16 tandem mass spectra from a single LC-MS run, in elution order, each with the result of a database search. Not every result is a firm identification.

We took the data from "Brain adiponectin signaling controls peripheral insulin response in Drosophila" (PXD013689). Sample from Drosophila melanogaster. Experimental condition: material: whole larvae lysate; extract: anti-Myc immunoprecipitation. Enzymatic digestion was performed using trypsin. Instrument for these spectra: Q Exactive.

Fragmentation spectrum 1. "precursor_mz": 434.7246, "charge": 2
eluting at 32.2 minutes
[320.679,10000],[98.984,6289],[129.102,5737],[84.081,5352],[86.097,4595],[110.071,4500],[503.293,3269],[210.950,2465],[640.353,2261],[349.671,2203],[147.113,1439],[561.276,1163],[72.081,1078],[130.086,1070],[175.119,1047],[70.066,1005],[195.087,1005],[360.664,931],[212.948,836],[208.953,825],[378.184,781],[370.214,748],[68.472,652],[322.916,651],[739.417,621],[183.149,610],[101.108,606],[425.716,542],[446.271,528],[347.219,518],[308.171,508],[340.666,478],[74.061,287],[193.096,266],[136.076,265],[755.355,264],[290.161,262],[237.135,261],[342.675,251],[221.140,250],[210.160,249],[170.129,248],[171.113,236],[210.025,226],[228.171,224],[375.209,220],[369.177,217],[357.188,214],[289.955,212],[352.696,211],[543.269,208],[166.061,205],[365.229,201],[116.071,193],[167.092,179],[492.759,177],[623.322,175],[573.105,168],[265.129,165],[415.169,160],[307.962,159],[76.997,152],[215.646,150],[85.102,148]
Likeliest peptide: LGHGFGH[Oxidation]K (likely, 70%)
Explained peaks:
Imm-K-17: 84.081
Imm-L/I: 86.097
Imm-K: 101.108
Imm-H: 110.071
y1-18: 129.102
y1-17: 130.086
y1: 147.113
b2: 171.113
b3-18: 290.161
b3: 308.171
y6(2+): 349.671
y3: 357.188
y7(2+): 378.184
GFGH[Oxidation] internal: 415.169
p-18(2+): 425.716
y5: 561.276
y7: 755.355

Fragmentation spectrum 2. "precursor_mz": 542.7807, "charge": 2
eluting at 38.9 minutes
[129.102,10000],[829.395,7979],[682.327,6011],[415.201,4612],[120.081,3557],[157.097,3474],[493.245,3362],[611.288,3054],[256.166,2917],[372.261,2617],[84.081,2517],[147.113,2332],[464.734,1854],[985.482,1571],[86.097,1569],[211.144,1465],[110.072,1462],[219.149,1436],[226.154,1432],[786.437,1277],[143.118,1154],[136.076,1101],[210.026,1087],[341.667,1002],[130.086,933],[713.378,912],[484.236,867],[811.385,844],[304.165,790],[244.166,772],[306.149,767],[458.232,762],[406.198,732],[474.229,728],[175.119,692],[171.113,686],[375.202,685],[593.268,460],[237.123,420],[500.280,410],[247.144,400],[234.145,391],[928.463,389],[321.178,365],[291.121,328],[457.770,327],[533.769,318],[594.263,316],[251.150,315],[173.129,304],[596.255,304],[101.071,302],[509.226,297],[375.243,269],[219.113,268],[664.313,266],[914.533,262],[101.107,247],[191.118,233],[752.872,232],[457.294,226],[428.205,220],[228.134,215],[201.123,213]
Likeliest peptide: VGVFAHH[Oxidation]SSK (possible, 50%) / VGVFAH[Oxidation]HSSK (unlikely, 25%)
Same sequence; the site is what is uncertain.
Explained peaks, taking the likeliest candidate:
Imm-K-17: 84.081
Imm-K: 101.107
Imm-H: 110.072
Imm-F: 120.081
a2: 129.102
y1-17: 130.086
y1: 147.113
b2: 157.097
FA-28 internal: 191.118
FA internal: 219.113
VF-28 internal: 219.149
y2: 234.145
VF internal: 247.144
b3: 256.166
HH[Oxidation] internal: 291.121
GVF internal: 304.165
y5(2+): 306.149
y3: 321.178
y6(2+): 341.667
GVFA internal: 375.202
y7-18(2+): 406.198
y7(2+): 415.201
y8(2+): 464.734
y4: 474.229
y9-18(2+): 484.236
y9(2+): 493.245
FAHH[Oxidation] internal: 509.226
p-18(2+): 533.769
y5-17: 594.263
y5: 611.288
y6-18: 664.313
y6: 682.327
y7-18: 811.385
y7: 829.395
y8: 928.463
y9: 985.482

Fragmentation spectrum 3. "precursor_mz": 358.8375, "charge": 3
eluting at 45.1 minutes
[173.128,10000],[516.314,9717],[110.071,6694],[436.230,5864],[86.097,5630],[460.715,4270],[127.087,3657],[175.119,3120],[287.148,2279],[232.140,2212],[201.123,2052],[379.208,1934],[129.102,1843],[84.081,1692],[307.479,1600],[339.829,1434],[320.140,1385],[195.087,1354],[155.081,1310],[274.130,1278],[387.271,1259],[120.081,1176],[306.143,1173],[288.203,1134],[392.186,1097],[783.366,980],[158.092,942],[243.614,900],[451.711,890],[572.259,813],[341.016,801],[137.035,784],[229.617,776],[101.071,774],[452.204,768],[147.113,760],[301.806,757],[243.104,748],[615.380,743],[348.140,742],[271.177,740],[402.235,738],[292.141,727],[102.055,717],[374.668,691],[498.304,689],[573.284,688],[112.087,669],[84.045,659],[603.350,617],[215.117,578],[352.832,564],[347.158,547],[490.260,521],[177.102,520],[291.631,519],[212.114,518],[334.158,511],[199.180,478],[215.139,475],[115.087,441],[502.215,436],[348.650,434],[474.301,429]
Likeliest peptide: GPHGH[Oxidation]HGFGR (likely, 75%)
Explained peaks:
Imm-H: 110.071
Imm-R-17: 112.087
Imm-F: 120.081
a2: 127.087
b2: 155.081
y1-17: 158.092
y1: 175.119
HG internal: 195.087
y2-17: 215.117
y2: 232.140
b3-18: 274.130
y5(2+): 287.148
b3: 292.141
y8(3+): 307.479
b6(2+): 320.140
y9(3+): 339.829
HGH[Oxidation] internal: 348.140
b7(2+): 348.650
p-18(3+): 352.832
y3: 379.208
y7(2+): 392.186
y4: 436.230
y8-17(2+): 452.204
y8(2+): 460.715
b5: 502.215
y5: 573.284
y7: 783.366

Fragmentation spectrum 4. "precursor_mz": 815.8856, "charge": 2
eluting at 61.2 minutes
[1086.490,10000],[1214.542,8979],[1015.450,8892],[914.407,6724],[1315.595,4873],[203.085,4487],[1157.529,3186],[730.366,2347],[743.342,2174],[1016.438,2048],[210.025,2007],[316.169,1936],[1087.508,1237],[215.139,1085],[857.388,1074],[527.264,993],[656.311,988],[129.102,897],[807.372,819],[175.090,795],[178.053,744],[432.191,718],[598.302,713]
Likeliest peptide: MALTGAATGNSSSH[Oxidation]GPR (possible, 40%) / MALTGAATGNSSSHGP[Oxidation]R (unlikely, 30%)
Same sequence; the site is what is uncertain.
Explained peaks, taking the likeliest candidate:
a2: 175.090
b2: 203.085
LT internal: 215.139
b3: 316.169
b6-18: 527.264
b7-18: 598.302
y6: 656.311
y7: 743.342
p-17(2+): 807.372
y8: 857.388
y9: 914.407
y10: 1015.450
y11: 1086.490
y12: 1157.529
y13: 1214.542
y14: 1315.595

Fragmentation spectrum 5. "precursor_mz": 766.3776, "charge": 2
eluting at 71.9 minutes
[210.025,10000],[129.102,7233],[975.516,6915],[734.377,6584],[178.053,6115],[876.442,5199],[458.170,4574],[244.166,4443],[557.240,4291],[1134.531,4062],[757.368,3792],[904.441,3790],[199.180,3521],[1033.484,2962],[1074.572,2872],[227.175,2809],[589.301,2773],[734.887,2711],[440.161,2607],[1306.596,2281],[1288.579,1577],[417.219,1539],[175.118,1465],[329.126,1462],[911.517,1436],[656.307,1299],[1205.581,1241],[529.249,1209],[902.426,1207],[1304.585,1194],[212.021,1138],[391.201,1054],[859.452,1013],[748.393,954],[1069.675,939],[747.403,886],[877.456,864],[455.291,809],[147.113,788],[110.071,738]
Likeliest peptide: C[Pyro-carbamidomethyl]GKEVVEEVKM[Oxidation]PK (likely, 70%)
Explained peaks:
y1-18: 129.102
y1: 147.113
y2: 244.166
b3: 329.126
y3: 391.201
b4-18: 440.161
b4: 458.170
b5: 557.240
b6: 656.307
p-64(2+): 734.377
y6: 747.403
p-18(2+): 757.368
y7: 876.442
y8-64: 911.517
y8: 975.516
y9: 1074.572
b11: 1288.579

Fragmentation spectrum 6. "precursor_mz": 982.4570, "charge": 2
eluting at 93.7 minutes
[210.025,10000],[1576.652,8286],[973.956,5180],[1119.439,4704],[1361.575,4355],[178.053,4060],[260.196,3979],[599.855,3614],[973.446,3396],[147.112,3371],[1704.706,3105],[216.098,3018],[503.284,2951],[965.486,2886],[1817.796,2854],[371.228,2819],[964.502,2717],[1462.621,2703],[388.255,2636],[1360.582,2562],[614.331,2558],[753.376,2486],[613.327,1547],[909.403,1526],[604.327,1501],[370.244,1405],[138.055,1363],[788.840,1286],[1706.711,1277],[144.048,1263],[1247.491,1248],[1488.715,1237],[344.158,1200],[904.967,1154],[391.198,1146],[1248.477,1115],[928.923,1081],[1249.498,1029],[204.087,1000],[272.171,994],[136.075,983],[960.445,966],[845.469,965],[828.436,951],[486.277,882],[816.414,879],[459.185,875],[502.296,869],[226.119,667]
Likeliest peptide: SQQDEERMDQLTN[Deamidated]QLK (confident, 99%)
Molecular formula: C78H130N24O33S
Calculated monoisotopic mass: 1962.8953 Da
Matched intensity: 55%
From protein: Tropomyosin-2 (Tm2, P09491)
Explained peaks:
y1: 147.112
b2: 216.098
y2: 260.196
b3: 344.158
y3-18: 370.244
y3-17: 371.228
y3: 388.255
b4: 459.185
y4: 503.284
y5: 604.327
y12(2+): 753.376
b13(2+): 788.840
y7-17: 828.436
y7: 845.469
b15(2+): 909.403
p-18(2+): 973.446
p-17(2+): 973.956
b9: 1119.439
b10: 1247.491
b11: 1360.582
y12-17: 1488.715
b13: 1576.652
b14: 1704.706
b15: 1817.796

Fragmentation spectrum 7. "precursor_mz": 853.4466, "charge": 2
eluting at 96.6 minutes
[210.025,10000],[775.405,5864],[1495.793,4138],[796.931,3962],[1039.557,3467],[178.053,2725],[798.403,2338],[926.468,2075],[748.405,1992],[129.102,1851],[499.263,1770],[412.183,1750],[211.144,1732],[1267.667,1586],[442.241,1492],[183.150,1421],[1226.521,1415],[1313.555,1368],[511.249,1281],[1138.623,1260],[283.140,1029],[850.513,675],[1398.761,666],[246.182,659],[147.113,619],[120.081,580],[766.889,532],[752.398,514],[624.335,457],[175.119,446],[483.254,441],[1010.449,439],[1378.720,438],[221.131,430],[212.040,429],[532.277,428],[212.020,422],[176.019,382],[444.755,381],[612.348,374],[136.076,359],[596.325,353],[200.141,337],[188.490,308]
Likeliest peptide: GVPGQEVIQGEIGPP[Oxidation]GR (likely, 70%)
Explained peaks:
a2: 129.102
y1: 175.119
PGQ internal: 283.140
PGQE internal: 412.183
y4: 442.241
y5: 499.263
PGQEV internal: 511.249
y6: 612.348
PGQEVI internal: 624.335
y15-17(2+): 766.889
y15(2+): 775.405
y8: 798.403
y9: 926.468
y10: 1039.557
y11: 1138.623
y12: 1267.667

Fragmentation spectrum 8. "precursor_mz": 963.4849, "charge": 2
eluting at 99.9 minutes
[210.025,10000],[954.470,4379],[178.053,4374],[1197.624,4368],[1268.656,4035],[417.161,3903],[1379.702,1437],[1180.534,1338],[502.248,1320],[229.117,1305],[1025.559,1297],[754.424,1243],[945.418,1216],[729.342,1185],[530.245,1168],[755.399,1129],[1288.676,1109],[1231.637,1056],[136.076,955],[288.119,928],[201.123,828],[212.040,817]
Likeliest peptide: TGEELQAAEDKINH[Oxidation]LNK (unlikely, 35%)
Explained peaks:
b3: 288.119
b4: 417.161
a5: 502.248
b5: 530.245
b7: 729.342
y6: 754.424
y13(2+): 755.399
p-18(2+): 954.470
y10: 1197.624
y11: 1268.656
y12-17: 1379.702

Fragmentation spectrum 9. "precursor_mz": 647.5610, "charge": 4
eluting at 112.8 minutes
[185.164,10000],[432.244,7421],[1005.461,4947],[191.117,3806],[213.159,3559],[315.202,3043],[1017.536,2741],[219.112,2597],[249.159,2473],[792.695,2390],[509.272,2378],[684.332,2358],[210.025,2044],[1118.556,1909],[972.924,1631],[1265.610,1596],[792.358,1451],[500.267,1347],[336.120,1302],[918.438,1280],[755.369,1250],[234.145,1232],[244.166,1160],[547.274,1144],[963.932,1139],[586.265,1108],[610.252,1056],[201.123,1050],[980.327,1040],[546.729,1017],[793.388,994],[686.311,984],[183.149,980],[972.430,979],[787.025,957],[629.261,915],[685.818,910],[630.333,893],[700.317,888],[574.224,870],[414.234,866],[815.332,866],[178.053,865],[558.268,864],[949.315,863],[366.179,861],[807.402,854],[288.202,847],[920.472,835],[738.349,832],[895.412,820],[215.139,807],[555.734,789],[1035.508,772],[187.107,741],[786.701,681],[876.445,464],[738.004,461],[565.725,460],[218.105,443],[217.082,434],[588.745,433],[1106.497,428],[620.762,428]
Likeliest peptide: VLYGDLHNN[Deamidated]GHTFISYAHDPTSK (likely, 75%) / VLYGDLHN[Deamidated]NGHTFISYAHDPTSK (unlikely, 15%)
Same sequence; the site is what is uncertain.
From protein: Phenoloxidase 2 (PPO2, Q9V521)
Explained peaks, taking the likeliest candidate:
a2: 185.164
IS internal: 201.123
b2: 213.159
y2: 234.145
YGD internal: 336.120
DLH internal: 366.179
y4-18: 414.234
y4: 432.244
y5: 547.274
y6: 684.332
y20(3+): 738.004
y7-17: 738.349
y7: 755.369
y21(3+): 792.358
y21(3+)+i: 792.695
y16(2+): 895.412
y8: 918.438
y17(2+): 963.932
y9: 1005.461
y20(2+): 1106.497
y10: 1118.556
y11: 1265.610

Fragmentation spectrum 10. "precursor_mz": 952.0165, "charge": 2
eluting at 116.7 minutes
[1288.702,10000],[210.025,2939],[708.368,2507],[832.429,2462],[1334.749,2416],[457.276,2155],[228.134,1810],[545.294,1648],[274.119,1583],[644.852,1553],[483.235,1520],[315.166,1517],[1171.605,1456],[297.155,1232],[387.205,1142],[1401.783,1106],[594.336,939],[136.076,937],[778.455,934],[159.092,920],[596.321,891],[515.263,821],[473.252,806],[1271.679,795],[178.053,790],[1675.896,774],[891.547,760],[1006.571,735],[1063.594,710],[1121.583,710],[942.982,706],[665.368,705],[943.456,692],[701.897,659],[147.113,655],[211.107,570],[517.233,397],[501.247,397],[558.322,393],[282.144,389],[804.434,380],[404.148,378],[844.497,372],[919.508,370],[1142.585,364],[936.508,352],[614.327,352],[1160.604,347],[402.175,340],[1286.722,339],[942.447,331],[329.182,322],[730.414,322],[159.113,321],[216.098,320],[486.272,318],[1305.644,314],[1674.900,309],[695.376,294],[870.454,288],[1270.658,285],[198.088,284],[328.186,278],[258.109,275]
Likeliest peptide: VQSWLPQGDILAHPNVK selected as M+1 (confident, 99%)
Molecular formula: C87H136N24O24
Calculated monoisotopic mass: 1901.0159 Da
Matched intensity: 59%
From protein: UDP-glucuronosyltransferase (Ugt49B1, Q9W2J4)
Explained peaks:
y1: 147.113
Imm-W: 159.092
QS-18 internal: 198.088
b2-17: 211.107
QS internal: 216.098
b2: 228.134
SW internal: 274.119
b3-18: 297.155
b3: 315.166
SWL internal: 387.205
QSW internal: 402.175
y4: 457.276
a4: 473.252
b4-18: 483.235
b4: 501.247
QSWL internal: 515.263
y5: 594.336
y11(2+): 596.321
b5: 614.327
y12(2+): 644.852
y6: 665.368
y7: 778.455
y8: 891.547
y9: 1006.571
y10: 1063.594
y12-17: 1271.679
y12: 1288.702
y13: 1401.783
y15: 1674.900
y15+i: 1675.896

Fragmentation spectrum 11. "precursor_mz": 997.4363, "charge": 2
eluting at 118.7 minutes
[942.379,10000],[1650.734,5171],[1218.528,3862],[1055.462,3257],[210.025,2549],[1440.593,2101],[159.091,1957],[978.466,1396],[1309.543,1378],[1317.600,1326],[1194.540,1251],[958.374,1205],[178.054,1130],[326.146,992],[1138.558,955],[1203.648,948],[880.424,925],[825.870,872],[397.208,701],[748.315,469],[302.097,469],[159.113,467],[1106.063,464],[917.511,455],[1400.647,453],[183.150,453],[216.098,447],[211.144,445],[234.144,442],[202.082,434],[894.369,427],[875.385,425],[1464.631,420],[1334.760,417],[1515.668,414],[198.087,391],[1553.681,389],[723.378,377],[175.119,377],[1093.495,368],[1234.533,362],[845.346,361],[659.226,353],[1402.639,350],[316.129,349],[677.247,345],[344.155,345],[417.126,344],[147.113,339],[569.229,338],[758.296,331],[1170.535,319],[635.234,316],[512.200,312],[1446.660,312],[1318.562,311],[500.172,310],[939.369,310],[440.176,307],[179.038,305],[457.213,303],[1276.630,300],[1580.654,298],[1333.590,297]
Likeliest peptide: IN[Deamidated]GEDM[Oxidation]VYLPSYEMC[Carbamidomethyl]R (probable, 85%)
Molecular formula: C84H128N20O30S3
Calculated monoisotopic mass: 1992.8267 Da
Matched intensity: 37%
From protein: Protein smoothened (smo, P91682)
Explained peaks:
y1: 175.119
N[Deamidated]GE internal: 302.097
N[Deamidated]GED internal: 417.126
b5-18: 512.200
b6: 677.247
y5: 758.296
b8: 939.369
y7: 942.379
y8: 1055.462
y9: 1218.528
y10: 1317.600
y11: 1464.631
y12-64: 1515.668

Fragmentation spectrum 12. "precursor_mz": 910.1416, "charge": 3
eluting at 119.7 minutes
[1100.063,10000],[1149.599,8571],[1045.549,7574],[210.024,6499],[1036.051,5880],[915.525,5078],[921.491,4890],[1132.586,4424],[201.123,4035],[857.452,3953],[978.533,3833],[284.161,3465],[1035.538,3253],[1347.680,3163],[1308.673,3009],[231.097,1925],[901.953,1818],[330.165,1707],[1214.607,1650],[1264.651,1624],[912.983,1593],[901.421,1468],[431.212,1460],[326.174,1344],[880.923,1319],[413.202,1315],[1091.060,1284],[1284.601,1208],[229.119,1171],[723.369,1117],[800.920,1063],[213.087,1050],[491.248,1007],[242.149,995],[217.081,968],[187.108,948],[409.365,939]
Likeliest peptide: LSTEVEDLQLEVDRAN[Deamidated]AIANAAEKK (probable, 85%)
Molecular formula: C115H194N32O44
Calculated monoisotopic mass: 2727.3927 Da
Matched intensity: 55%
Explained peaks:
b2: 201.123
TE-18 internal: 213.087
EV internal: 229.119
TE internal: 231.097
LQ internal: 242.149
b3-18: 284.161
TEV internal: 330.165
b4-18: 413.202
b4: 431.212
y15(2+): 800.920
y16(2+): 857.452
y17-17(2+): 912.983
y9: 915.525
y17(2+): 921.491
y19(2+): 1035.538
y20-18(2+): 1091.060
y20(2+): 1100.063
y21(2+): 1149.599
y23(2+): 1264.651

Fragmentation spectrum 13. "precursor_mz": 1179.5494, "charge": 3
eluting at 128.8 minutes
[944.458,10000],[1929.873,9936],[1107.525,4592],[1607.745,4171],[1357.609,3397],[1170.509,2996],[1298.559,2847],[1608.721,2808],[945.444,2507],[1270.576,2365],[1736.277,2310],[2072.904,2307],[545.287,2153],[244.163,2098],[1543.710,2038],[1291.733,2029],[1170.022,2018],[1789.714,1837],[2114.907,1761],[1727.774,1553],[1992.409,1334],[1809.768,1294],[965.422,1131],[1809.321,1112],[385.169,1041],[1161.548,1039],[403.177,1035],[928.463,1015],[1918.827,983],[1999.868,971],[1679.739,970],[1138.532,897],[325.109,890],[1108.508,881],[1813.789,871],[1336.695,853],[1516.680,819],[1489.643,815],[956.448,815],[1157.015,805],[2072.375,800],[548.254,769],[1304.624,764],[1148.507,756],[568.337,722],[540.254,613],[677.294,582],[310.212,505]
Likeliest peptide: GM[Oxidation]KFN[Deamidated]GTGQC[Carbamidomethyl]LSPLVPTDTSASYYPGIEGC[Carbamidomethyl]GVR (likely, 80%)
Explained peaks:
PLV internal: 310.212
y5: 548.254
y6: 677.294
y9: 944.458
y18-18(2+): 956.448
y18(2+): 965.422
y10: 1107.525
y11: 1270.576
b12: 1298.559
y12: 1357.609
b15: 1607.745
y18: 1929.873

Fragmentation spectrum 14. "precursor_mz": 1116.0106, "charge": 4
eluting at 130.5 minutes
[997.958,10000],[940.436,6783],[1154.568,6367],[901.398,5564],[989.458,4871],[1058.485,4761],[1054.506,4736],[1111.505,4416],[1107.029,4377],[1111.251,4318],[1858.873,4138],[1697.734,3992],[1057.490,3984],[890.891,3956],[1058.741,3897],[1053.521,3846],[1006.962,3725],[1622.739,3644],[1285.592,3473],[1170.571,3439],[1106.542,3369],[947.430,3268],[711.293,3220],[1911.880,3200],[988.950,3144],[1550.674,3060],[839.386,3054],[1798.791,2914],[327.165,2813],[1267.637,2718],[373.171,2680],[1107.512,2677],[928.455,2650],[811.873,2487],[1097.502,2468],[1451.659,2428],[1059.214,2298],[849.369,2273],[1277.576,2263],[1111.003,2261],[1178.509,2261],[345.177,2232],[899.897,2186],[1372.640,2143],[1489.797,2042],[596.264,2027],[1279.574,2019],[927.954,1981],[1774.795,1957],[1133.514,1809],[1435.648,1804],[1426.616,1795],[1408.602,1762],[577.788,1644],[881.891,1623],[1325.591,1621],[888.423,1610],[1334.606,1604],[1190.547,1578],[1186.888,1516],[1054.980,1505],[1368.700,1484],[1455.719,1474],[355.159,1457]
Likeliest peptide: MVGQQHMLRGPHLMGASGGAGGPGNGPGGGGPRM[Oxidation]QNPNMQMNFR selected as M+1 (unlikely, 10%) / DNVTWHHSESM[Oxidation]VEAIESAKRQMPEEAAMQMIHAMEMMK selected as M+1 (unlikely, 5%) / DNVTWHHSESMVEAIESAKRQMPEEAAMQM[Oxidation]IHAMEMMK selected as M+1 (unlikely, 5%) / DNVTWHHSESMVEAIESAKRQMPEEAAM[Oxidation]QMIHAMEMMK selected as M+1 (unlikely, 5%)
Explained peaks, taking the likeliest candidate:
b22-17(2+): 1057.490
p-18(4+): 1111.251
p-17(4+): 1111.505
y10: 1279.574
b29-17(2+): 1325.591
y11: 1426.616

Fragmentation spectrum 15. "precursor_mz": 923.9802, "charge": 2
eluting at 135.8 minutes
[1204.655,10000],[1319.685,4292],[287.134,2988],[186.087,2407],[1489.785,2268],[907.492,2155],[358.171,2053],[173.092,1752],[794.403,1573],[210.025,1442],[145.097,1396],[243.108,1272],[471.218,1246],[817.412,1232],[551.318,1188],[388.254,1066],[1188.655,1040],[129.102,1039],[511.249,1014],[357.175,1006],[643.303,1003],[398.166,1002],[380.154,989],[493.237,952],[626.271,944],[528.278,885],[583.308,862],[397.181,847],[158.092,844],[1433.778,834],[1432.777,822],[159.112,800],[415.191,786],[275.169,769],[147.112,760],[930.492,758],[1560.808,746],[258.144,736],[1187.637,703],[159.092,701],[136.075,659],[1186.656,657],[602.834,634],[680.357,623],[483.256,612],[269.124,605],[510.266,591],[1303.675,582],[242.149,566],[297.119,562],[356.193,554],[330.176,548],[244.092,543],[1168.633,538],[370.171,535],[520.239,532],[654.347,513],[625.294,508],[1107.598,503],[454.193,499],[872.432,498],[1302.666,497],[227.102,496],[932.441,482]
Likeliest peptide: unidentified

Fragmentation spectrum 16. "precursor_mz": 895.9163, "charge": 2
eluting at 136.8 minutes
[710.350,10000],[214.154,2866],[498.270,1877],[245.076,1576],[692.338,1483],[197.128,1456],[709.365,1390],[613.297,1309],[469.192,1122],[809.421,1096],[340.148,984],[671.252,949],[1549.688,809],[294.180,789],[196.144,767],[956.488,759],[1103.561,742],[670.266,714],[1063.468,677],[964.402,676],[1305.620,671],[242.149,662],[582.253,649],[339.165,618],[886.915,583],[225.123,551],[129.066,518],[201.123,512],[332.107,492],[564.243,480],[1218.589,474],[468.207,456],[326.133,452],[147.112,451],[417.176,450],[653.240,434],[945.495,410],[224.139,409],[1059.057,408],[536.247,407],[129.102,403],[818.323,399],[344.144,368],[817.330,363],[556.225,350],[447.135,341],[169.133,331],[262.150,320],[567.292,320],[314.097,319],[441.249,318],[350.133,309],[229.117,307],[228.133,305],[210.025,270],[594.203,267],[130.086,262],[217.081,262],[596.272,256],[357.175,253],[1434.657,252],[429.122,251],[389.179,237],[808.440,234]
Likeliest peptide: QIDESDFFVPN[Deamidated]GFFK (confident, 99%)
Molecular formula: C85H115N17O26
Calculated monoisotopic mass: 1789.8199 Da
Matched intensity: 81%
From protein: Larval serum protein 1 gamma chain (Lsp1gamma, P11997)
Explained peaks:
y1-18: 129.102
y1-17: 130.086
y1: 147.112
VP-28 internal: 169.133
VP internal: 197.128
ID-28 internal: 201.123
a2: 214.154
ES internal: 217.081
b2-18: 224.139
b2-17: 225.123
ID internal: 229.117
b2: 242.149
DE internal: 245.076
y2: 294.180
DES-18 internal: 314.097
DES internal: 332.107
b3-18: 339.165
b3-17: 340.148
SDF internal: 350.133
b3: 357.175
PN[Deamidated]GF internal: 417.176
y3: 441.249
DESD internal: 447.135
b4-18: 468.207
b4-17: 469.192
y4: 498.270
b5-17: 556.225
PN[Deamidated]GFF internal: 564.243
y5-17: 596.272
y5: 613.297
b6-18: 670.266
b6-17: 671.252
y6: 710.350
y7: 809.421
b7-18: 817.330
b7-17: 818.323
p-18(2+): 886.915
y8: 956.488
b8-18: 964.402
b9-18: 1063.468
y9: 1103.561
y10: 1218.589
y11: 1305.620
y12: 1434.657
y13: 1549.688